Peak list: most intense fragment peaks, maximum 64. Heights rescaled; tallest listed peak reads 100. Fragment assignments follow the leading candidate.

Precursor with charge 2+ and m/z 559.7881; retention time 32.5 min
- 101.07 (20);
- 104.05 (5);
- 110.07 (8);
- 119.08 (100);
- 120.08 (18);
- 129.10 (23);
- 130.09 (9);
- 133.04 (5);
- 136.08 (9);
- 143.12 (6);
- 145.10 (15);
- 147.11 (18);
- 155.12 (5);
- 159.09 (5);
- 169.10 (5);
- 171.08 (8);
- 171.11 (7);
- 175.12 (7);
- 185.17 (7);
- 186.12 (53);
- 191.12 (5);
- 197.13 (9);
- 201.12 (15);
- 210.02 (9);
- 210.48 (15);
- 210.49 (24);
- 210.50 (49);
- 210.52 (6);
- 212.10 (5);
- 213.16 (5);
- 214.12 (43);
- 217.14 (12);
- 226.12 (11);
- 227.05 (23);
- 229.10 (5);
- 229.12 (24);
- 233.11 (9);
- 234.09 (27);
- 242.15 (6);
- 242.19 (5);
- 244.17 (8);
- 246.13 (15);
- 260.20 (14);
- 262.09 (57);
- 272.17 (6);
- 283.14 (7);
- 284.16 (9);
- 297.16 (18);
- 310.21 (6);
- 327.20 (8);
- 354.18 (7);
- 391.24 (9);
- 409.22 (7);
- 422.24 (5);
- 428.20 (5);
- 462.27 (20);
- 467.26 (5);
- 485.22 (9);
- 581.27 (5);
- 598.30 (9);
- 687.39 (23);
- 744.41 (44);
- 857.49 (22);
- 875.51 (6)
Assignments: y1 147.11; y2 260.20; y3 391.24; y4 462.27; y6 687.39; y7 744.41; y8 857.49; b2 262.09; y1-H2O 129.10; y1-NH3 130.09; y2-H2O 242.19; a2 234.09; int(GPQ) 283.14; int(PQA) 297.16; int(GPQA) 354.18; int(C(cam)LGP) 428.20; immonium Q 101.07; immonium M 104.05; immonium C(cam) 133.04
Suggested sequence: TC(cam)LGPQAMLK (prob. 0.99)
Modifications: carbamidomethylation on C2 | Molecular formula: C47H83N13O14S2 | Theoretical neutral mass: 1117.5624 Da | Precursor mass error: -0.7 ppm | Share of listed intensity explained: 35% | Bonds covered: 7 of 9 | Neutral mass: 1117.562 Da | Order not fixed by the main ion series: T1-C2, P5-Q6

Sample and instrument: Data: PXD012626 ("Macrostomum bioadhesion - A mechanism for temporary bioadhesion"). In terms of species, the sample is from Macrostomum lignano. Sample details: strain: DV1. Proteolytic enzyme: trypsin. Tandem mass spectra were obtained on Q Exactive by means of HCD fragmentation.